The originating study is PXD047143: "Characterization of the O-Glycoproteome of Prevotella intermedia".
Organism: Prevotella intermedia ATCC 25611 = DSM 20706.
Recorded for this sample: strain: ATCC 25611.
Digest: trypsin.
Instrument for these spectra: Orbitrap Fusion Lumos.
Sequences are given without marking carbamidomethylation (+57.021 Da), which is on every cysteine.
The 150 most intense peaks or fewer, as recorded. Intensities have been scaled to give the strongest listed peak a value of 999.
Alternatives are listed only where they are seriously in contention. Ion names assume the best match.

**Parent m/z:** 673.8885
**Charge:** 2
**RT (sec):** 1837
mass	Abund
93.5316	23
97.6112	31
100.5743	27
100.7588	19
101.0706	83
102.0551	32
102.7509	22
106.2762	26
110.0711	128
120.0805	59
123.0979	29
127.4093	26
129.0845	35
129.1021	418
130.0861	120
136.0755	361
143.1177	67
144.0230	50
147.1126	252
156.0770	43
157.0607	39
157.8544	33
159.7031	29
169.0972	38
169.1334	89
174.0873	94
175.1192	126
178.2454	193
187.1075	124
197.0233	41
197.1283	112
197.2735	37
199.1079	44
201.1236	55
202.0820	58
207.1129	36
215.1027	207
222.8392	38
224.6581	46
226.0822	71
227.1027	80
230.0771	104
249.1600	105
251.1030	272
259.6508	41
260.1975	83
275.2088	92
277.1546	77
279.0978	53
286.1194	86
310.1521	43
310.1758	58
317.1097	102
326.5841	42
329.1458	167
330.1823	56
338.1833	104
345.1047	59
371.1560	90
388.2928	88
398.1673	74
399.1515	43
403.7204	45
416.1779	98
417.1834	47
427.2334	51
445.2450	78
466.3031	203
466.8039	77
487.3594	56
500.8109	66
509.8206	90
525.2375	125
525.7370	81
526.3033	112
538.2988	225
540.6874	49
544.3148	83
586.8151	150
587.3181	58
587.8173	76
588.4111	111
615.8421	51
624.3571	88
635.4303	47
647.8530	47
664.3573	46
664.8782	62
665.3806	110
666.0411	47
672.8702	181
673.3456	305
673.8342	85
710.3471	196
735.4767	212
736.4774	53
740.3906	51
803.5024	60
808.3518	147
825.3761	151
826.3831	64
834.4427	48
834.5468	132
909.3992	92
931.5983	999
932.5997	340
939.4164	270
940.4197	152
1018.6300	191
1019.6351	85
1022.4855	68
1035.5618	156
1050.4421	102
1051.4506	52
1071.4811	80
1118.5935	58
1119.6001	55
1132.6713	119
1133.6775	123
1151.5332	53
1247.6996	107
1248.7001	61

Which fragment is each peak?
- 120.08: Imm-F
- 129.10: y1-H2O
- 130.09: y1-NH3
- 147.11: y1
- 187.11: a2
- 215.10: b2
- 275.21: y2
- 317.11: int(DNS)
- 329.15: b3
- 388.29: y3
- 398.17: b4-H2O
- 399.15: b4-NH3
- 416.18: b4
- 417.18: b4 iso1
- 445.25: int(PVFT)
- 466.30: y8 2+
- 466.80: y8 2+ iso1
- 487.36: y4
- 500.81: y9-H2O 2+
- 509.82: y9 2+
- 544.31: int(PVFTV)
- 588.41: y5
- 615.84: y11-NH3 2+
- 624.36: y11 2+
- 664.88: precursor-H2O 2+
- 665.38: precursor-NH3 2+
- 735.48: y6
- 736.48: y6 iso1
- 834.55: y7
- 931.60: y8
- 932.60: y8 iso1
- 1018.63: y9
- 1019.64: y9 iso1
- 1132.67: y10
- 1133.68: y10 iso1
- 1247.70: y11
- 1248.70: y11 iso1

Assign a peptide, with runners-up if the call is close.
1. VDNSPVFTVIKK, almost certain, 99%